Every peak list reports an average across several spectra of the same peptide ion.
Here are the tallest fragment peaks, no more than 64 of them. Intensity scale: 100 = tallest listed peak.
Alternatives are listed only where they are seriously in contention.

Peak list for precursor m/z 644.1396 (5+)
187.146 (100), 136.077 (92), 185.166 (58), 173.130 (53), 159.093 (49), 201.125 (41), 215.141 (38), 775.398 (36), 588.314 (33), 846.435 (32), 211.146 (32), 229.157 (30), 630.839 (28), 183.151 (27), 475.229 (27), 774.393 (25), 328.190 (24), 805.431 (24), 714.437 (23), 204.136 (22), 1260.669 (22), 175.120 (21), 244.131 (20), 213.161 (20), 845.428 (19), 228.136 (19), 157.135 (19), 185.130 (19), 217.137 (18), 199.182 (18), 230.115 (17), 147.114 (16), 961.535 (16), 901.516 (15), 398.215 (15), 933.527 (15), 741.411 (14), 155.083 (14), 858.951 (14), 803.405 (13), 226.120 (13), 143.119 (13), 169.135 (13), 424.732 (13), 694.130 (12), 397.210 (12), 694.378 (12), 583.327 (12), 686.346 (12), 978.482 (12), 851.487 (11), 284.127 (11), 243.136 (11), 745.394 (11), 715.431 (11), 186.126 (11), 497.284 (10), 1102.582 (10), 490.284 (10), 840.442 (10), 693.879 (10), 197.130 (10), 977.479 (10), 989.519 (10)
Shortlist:
* TIDDPRFSIIHGPFSALGEYVAERDLIGK (highly likely)
Molecular formula: C146H226N38O44 | Order not shown by the fragments: T1-I2, D3-F7, S8-V21, A22-I27
Fragment ions:
187.146 (100) "a2+", 136.077 (92) "imm Y", 185.166 (58) "?", 173.130 (53) "?", 159.093 (49) "?", 201.125 (41) "?", 215.141 (38) "b2+", 775.398 (36) "?", 588.314 (33) "?", 846.435 (32) "?", 211.146 (32) "?", 229.157 (30) "?", 630.839 (28) "?", 183.151 (27) "?", 475.229 (27) "?", 774.393 (25) "?", 328.190 (24) "?", 805.431 (24) "?", 714.437 (23) "int PRFSII", 204.136 (22) "y2+", 1260.669 (22) "?", 175.120 (21) "?", 244.131 (20) "?", 213.161 (20) "?", 845.428 (19) "b7+", 228.136 (19) "?", 157.135 (19) "?", 185.130 (19) "?", 217.137 (18) "?", 199.182 (18) "?", 230.115 (17) "?", 147.114 (16) "y1+", 961.535 (16) "?", 901.516 (15) "y8+", 398.215 (15) "?", 933.527 (15) "?", 741.411 (14) "?", 155.083 (14) "?", 858.951 (14) "?", 803.405 (13) "?", 226.120 (13) "?", 143.119 (13) "?", 169.135 (13) "?", 424.732 (13) "?", 694.130 (12) "?", 397.210 (12) "?", 694.378 (12) "?", 583.327 (12) "?", 686.346 (12) "?", 978.482 (12) "?", 851.487 (11) "?", 284.127 (11) "?", 243.136 (11) "?", 745.394 (11) "?", 715.431 (11) "int PRFSII M+1", 186.126 (11) "y2-H2O+", 497.284 (10) "?", 1102.582 (10) "?", 490.284 (10) "?", 840.442 (10) "?", 693.879 (10) "?", 197.130 (10) "b2-H2O+", 977.479 (10) "?", 989.519 (10) "?"

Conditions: Sample from Escherichia coli. Fragmentation was carried out by HCD.